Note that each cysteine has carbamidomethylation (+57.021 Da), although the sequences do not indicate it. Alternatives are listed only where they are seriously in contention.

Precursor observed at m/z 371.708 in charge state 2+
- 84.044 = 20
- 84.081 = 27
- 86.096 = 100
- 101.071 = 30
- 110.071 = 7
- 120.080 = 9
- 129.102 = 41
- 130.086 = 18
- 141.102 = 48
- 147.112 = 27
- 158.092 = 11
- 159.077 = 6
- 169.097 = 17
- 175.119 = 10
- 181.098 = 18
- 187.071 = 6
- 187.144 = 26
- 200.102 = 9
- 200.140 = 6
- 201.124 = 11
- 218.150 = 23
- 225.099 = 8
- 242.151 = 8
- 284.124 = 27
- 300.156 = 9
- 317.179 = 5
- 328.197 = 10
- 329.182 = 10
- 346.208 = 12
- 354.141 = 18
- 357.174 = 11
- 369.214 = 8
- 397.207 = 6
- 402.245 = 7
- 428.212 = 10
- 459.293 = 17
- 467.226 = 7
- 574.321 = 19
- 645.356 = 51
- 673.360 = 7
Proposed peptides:
1. PADIQAK - 99%
Modified residues: none; Elemental formula: C32H55N9O11; Share of listed intensity explained: 81%; Backbone bonds with an ion: 6 of 6; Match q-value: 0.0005; Source protein: Extra-cytoplasmic Solute Receptor (bug, Q1LPQ8); Protein positions: 266-272; Organism: Cupriavidus metallidurans; Order not shown by the fragments: none
Peak assignments: 84.044 = imm(Q-NH3), 84.081 = imm(K-NH3), 86.096 = imm(L/I), 101.071 = imm(Q), 129.102 = y1-H2O, 130.086 = y1-NH3, 141.102 = a2, 147.112 = y1, 159.077 = int. AD-CO, 169.097 = b2, 187.071 = int. AD, 200.102 = int. QA, 200.140 = y2-H2O, 201.124 = y2-NH3, 218.150 = y2, 242.151 = int. IQ, 284.124 = b3, 300.156 = int. ADI, 328.197 = y3-H2O, 329.182 = y3-NH3, 346.208 = y3, 357.174 = int. DIQ, 369.214 = a4, 397.207 = b4, 428.212 = int. ADIQ, 459.293 = y4, 574.321 = y5, 645.356 = y6

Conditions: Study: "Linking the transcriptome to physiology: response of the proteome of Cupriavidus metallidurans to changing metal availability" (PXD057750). Taxonomy: Cupriavidus metallidurans CH34. Conditions of this sample: medium: Tris-buffered mineral salt medium with sodium gluconate. The sample was digested using trypsin. Data were collected with HCD fragmentation on Orbitrap Exploris 480.